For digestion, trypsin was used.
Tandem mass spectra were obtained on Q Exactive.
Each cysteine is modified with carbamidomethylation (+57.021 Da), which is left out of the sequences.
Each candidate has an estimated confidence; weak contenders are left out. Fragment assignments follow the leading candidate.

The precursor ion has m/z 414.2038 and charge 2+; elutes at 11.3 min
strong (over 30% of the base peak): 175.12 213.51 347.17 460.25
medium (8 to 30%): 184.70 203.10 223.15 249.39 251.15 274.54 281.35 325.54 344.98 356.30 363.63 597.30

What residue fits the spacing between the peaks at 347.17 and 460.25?
The gap is 113.08, which matches leucine or isoleucine (L/I), residue mass 113.08.

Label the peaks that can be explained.
175.12 y1+ +R | 347.17 y3+ +GD | 460.25 y4+ +L | 597.30 y5+ +H | 203.10 a2+

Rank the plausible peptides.
TEHLGDR, very strong

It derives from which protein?
Phenylalanine--tRNA ligase alpha subunit (pheS, P9WFU3), residues 32 to 38.

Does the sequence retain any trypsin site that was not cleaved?
No, none.

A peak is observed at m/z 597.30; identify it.
Identity of m/z 597.30: y5+ - the last 5 residues (HLGDR), charge 1+.